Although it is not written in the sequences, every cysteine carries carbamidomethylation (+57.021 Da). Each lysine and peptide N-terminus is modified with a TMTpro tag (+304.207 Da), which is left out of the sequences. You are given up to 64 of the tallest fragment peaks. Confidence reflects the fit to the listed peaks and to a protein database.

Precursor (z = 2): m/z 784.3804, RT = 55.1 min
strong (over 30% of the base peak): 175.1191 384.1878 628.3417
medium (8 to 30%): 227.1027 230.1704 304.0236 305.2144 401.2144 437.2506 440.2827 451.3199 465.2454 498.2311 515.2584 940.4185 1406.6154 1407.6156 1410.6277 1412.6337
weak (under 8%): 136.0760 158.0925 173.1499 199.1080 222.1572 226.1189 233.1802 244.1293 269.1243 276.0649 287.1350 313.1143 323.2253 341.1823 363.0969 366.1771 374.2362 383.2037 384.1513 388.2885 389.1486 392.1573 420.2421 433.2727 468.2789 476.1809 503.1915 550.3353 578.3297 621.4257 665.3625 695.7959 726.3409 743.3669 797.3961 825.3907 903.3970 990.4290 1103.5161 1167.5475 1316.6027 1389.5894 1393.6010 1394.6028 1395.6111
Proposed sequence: CLSCDLNPER
Match probability: 99%
Mods: only the fixed ones
Chemical formula: C57[13C]7H107N17[15N]2O22S2
Calculated monoisotopic mass: 1566.7455 Da
Mass error: +0.5 ppm
Explained intensity: 62%
Backbone bonds with an ion: 8 of 9
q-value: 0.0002
From protein: Dipeptidyl peptidase 4 (Dpp4, P14740)
Peak assignments: {"y1-NH3": 158.0925, "y1": 175.1191, "internal PE-CO": 199.1080, "internal PE": 227.1027, "internal CD": 276.0649, "y2-NH3": 287.1350, "tag ion": 305.2144, "internal SCD": 363.0969, "y3-H2O": 383.2037, "y3-NH3": 384.1878, "internal CDL": 389.1486, "y3": 401.2144, "a1": 437.2506, "b1": 465.2454, "internal LSCD": 476.1809, "y4-NH3": 498.2311, "internal CDLN": 503.1915, "y4": 515.2584, "a2": 550.3353, "b2": 578.3297, "y5": 628.3417, "b3": 665.3625, "y6-NH3": 726.3409, "y6": 743.3669, "a4": 797.3961, "b4": 825.3907, "y7": 903.3970, "b5": 940.4185, "y8": 990.4290, "y9": 1103.5161, "b7": 1167.5475}

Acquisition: The sample was obtained from Rattus norvegicus. Recorded for this sample: strain: Wistar (RjHan:WI), male; material: liver; fraction: 1. The proteins were cleaved with trypsin. Instrument: Q Exactive HF (fragmentation by HCD).